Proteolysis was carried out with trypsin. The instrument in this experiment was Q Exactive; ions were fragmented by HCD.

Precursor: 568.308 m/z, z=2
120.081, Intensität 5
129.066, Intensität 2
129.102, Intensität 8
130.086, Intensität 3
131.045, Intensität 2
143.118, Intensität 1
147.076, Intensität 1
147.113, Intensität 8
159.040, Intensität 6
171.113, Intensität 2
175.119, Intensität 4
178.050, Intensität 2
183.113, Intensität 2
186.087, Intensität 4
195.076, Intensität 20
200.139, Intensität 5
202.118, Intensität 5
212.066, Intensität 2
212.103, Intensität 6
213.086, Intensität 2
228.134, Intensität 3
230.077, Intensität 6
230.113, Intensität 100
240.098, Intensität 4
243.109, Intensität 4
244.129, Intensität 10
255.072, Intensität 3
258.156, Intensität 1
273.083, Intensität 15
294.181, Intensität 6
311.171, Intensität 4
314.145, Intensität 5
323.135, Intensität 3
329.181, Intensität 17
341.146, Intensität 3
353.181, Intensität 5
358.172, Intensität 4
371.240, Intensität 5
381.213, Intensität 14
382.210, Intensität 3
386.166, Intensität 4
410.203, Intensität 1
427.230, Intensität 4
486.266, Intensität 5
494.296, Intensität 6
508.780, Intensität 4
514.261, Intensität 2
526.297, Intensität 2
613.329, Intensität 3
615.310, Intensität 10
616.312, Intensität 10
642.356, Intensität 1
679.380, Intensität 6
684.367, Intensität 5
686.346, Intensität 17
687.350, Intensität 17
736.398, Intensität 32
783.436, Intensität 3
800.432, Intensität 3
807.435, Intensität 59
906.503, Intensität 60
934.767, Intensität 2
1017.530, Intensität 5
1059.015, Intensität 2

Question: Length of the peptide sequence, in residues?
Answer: 11 residues long.

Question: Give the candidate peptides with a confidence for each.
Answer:
1. TQVAGGQLSFK	0.99

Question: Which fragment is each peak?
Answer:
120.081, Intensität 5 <imm(F)>
129.066, Intensität 2 <internal AG>
129.102, Intensität 8 <y(1)-H2O>
130.086, Intensität 3 <y(1)-NH3>
131.045, Intensität 2 <unknown>
143.118, Intensität 1 <internal VA-CO>
147.076, Intensität 1 <unknown>
147.113, Intensität 8 <y(1)>
159.040, Intensität 6 <unknown>
171.113, Intensität 2 <internal VA>
175.119, Intensität 4 <unknown>
178.050, Intensität 2 <unknown>
183.113, Intensität 2 <unknown>
186.087, Intensität 4 <internal GQ>
195.076, Intensität 20 <unknown>
200.139, Intensität 5 <internal QV-CO>
202.118, Intensität 5 <a(2)>
212.066, Intensität 2 <unknown>
212.103, Intensität 6 <b(2)-H2O>
213.086, Intensität 2 <b(2)-NH3>
228.134, Intensität 3 <internal QV>
230.077, Intensität 6 <unknown>
230.113, Intensität 100 <b(2)>
240.098, Intensität 4 <unknown>
243.109, Intensität 4 <internal GGQ>
244.129, Intensität 10 <unknown>
255.072, Intensität 3 <unknown>
258.156, Intensität 1 <unknown>
273.083, Intensität 15 <unknown>
294.181, Intensität 6 <y(2)>
311.171, Intensität 4 <b(3)-H2O>
314.145, Intensität 5 <internal AGGQ>
323.135, Intensität 3 <unknown>
329.181, Intensität 17 <b(3)>
341.146, Intensität 3 <unknown>
353.181, Intensität 5 <unknown>
358.172, Intensität 4 <unknown>
371.240, Intensität 5 <unknown>
381.213, Intensität 14 <y(3)>
382.210, Intensität 3 <b(4)-H2O>
386.166, Intensität 4 <unknown>
410.203, Intensität 1 <unknown>
427.230, Intensität 4 <unknown>
486.266, Intensität 5 <a(6)>
494.296, Intensität 6 <y(4)>
508.780, Intensität 4 <y(10)-H2O^2>
514.261, Intensität 2 <b(6)>
526.297, Intensität 2 <unknown>
613.329, Intensität 3 <unknown>
615.310, Intensität 10 <unknown>
616.312, Intensität 10 <unknown>
642.356, Intensität 1 <unknown>
679.380, Intensität 6 <y(6)>
684.367, Intensität 5 <unknown>
686.346, Intensität 17 <unknown>
687.350, Intensität 17 <unknown>
736.398, Intensität 32 <y(7)>
783.436, Intensität 3 <unknown>
800.432, Intensität 3 <unknown>
807.435, Intensität 59 <y(8)>
906.503, Intensität 60 <y(9)>
934.767, Intensität 2 <unknown>
1017.530, Intensität 5 <y(10)-NH3>
1059.015, Intensität 2 <unknown>

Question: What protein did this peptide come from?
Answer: Ran GTPase-activating protein 1 (RANGAP1, P46060), residues 16 to 26.

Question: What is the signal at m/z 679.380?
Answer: The ion y(6) gives the peak at m/z 679.380; it corresponds to the last 6 residues (GQLSFK), charge 1+.

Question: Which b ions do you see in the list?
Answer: b2, b3 and b6.

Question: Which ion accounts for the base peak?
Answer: It is b(2) at m/z 230.113: the first 2 residues (TQ), charge 1+.